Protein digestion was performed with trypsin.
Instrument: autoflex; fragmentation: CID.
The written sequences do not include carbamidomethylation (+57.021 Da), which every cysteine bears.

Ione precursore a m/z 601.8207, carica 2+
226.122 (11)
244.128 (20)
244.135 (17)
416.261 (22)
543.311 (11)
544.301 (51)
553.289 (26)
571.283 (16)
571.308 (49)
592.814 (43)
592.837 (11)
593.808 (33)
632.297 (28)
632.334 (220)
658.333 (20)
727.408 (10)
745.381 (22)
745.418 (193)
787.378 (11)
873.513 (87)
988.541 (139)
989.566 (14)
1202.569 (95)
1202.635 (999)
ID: DVDKLSEVAAR
Confidence: 0.99
Modifications: none
Molecular formula: C50H87N15O19
Theoretical neutral mass: 1201.6303 Da
Precursor mass error: -2.8 ppm
Intensity explained: 88%
Peptide ends: one end was not made by the enzyme
Annotation: 416.26 is y4, 632.33 is y6, 745.42 is y7, 873.51 is y8, 988.54 is y9, 544.30 is y10²⁺, 571.31 is b5, 658.33 is b6, 787.38 is b7, 727.41 is y7-H2O, 553.29 is b5-H2O, 543.31 is a5, 592.81 is precursor-H2O²⁺, 1202.64 is precursor, 244.13 is internal DK